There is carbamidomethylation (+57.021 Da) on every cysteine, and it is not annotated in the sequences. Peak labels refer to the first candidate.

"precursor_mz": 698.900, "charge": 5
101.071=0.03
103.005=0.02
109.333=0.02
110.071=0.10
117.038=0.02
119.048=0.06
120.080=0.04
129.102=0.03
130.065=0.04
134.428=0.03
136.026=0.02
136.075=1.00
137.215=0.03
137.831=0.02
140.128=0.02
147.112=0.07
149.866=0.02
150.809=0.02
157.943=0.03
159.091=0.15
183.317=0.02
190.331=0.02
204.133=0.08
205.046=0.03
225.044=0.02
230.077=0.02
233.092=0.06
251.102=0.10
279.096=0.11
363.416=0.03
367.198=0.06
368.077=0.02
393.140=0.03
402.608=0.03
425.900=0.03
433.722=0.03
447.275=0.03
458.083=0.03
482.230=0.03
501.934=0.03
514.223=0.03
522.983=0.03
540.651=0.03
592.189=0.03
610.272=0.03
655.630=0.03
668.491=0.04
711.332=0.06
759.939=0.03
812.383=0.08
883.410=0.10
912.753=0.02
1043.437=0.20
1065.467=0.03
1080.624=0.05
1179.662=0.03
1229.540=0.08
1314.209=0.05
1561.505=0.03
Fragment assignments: 147.112 y1, 204.133 y2, 367.198 y3, 482.230 y4, 610.272 y5, 711.332 y6, 812.383 y7, 883.410 y8, 1043.437 y9, 1229.540 y10, 279.096 b2, 393.140 b3, 129.102 y1-H2O, 251.102 a2, 230.077 int. DN, 101.071 Q immonium, 110.071 H immonium, 120.080 F immonium, 136.075 Y immonium, 159.091 W immonium
Best match: YDNQWFHGCTSTGREDGHLWCATTQDYGK - 90%
Formula: C150H208N44O50S2
Calculated monoisotopic mass: 3489.4527 Da
Share of listed intensity explained: 68%
Bonds covered: 12 of 28
Protein: C-type mannose receptor 2 (MRC2, Q9UBG0)
Precursor neutral mass: 3489.464 Da

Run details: Sample species: Homo sapiens. Proteins were cut into peptides with trypsin. Which fragmentation method? HCD.